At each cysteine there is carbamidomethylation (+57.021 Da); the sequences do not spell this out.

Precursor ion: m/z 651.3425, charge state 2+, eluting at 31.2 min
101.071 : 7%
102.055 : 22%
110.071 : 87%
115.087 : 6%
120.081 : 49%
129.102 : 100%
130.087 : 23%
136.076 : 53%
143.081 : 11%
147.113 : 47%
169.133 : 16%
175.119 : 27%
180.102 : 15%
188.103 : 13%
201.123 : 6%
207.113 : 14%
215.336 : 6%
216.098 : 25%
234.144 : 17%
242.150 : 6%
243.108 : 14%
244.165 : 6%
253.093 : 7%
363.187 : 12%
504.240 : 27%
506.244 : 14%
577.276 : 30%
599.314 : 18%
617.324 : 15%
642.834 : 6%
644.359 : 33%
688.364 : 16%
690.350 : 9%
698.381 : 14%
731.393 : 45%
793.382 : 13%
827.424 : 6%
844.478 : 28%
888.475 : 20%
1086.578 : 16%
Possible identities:
1. NTNQLSPAIESK | fairly high
PTMs: none
Elemental formula: C54H92N16O21
Theoretical neutral mass: 1300.6623 Da
Mass error: +6.3 ppm
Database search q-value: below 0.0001
Order taken from the database: N1-T2, N3-Q4, P7-I9
Fragment ions: imm Q at 101.071 | imm E at 102.055 | y(1)-H2O at 129.102 | y(1)-NH3 at 130.087 | y(1) at 147.113 | a(2) at 188.103 | b(2) at 216.098 | y(2) at 234.144 | y(3) at 363.187 | y(6) at 644.359 | y(7) at 731.393 | y(8) at 844.478 | y(10) at 1086.578
Likely also present: GNNESLAIGAGDGK [z=2] - y(6) at 504.240 | y(7) at 617.324 | y(8) at 688.364 | y(10) at 888.475

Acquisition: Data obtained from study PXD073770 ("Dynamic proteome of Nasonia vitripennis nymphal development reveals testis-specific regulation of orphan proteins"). Sample: Nasonia vitripennis. The digesting enzyme was trypsin. The measurements were made on Q Exactive HF.